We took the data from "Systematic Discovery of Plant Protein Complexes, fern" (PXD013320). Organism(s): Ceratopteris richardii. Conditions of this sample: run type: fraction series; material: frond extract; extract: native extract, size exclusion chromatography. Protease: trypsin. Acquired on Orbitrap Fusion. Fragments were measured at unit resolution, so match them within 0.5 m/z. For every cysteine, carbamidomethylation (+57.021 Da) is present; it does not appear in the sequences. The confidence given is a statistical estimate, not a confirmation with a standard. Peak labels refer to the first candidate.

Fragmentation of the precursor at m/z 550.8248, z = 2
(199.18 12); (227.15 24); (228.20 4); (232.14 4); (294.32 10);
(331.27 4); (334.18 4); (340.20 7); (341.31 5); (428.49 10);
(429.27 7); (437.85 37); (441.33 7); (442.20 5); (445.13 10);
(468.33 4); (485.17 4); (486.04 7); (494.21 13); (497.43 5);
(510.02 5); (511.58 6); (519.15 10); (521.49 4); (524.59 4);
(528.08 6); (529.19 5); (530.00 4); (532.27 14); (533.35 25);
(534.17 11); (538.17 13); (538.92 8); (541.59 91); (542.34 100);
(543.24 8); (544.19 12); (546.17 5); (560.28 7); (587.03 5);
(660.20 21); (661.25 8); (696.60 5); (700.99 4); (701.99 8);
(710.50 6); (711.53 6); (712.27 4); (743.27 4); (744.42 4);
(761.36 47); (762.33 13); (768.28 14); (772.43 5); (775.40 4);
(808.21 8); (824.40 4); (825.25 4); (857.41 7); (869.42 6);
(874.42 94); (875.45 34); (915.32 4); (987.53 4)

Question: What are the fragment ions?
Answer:
y8	874.42
precursor-H2O++	541.59
y7	761.36
y8++	437.85
y8 isotope	875.45
b2	227.15
y6	660.20
y7 isotope	762.33
y9++	494.21
a2	199.18
y4	445.13
y6 isotope	661.25
b4	441.33
b3	340.20
y8-NH3	857.41
b8	869.42
y5	546.17
y7-H2O	743.27
y9	987.53
y2	232.14

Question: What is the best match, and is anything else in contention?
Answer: ILLTNTNVGR (prob. 0.99)

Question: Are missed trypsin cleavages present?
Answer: Count: 0.